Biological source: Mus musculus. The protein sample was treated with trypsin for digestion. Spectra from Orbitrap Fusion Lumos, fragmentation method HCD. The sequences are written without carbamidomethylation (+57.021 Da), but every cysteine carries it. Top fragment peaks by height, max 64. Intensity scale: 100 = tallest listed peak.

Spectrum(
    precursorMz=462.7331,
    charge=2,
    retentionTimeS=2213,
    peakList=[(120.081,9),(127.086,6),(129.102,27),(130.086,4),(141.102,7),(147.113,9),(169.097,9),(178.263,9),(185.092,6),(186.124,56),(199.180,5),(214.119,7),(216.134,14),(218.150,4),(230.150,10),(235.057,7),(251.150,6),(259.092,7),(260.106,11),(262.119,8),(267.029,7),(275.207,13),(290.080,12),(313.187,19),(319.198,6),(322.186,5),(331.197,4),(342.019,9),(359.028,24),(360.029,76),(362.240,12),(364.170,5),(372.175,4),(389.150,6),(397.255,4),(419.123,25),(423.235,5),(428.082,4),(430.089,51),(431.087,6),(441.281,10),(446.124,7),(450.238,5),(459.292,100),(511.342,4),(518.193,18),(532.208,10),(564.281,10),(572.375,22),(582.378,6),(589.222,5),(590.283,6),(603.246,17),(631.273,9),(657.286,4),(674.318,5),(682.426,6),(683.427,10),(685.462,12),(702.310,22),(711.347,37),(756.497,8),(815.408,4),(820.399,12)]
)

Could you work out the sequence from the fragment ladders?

Since the precursor at m/z 462.7331 has charge 2+, its neutral mass is 923.452 Da.

y series, read from the C-terminus, starting from water plus a proton (19.018):
y1 147.113: +128.095 = K
y2 218.150: +71.037 = A
y3 319.198: +101.048 = T
y4 450.238: +131.040 = M
y5 564.281: +114.043 = N
y6 711.347: +147.066 = F
From the final y ion to the full peptide (MH+): 213.11 = a gap, perhaps G + R, or N + V

From these steps alone: (213.11 Da)FNMTAK.

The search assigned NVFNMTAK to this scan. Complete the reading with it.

- NV: calculated 213.111, observed 213.11
The whole peptide comes to 923.453 Da, against 923.452 measured.

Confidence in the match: 0.99
Assignments: a2 = 186.12, y6 = 711.35, y1-H2O = 129.10, y5 = 564.28, y1 = 147.11, Imm-F = 120.08, b2 = 214.12, y3 = 319.20, y4 = 450.24, y2 = 218.15, y1-NH3 = 130.09
Probable second peptide in the scan: VCEEIAIIPSKK, 3+, precursor 462.92. Ions: b2 = 260.11, y2 = 275.21, y3 = 362.24, b3 = 389.15, y4 = 459.29, b4 = 518.19, y5 = 572.38, b5 = 631.27, y6 = 685.46, b6 = 702.31, y7 = 756.50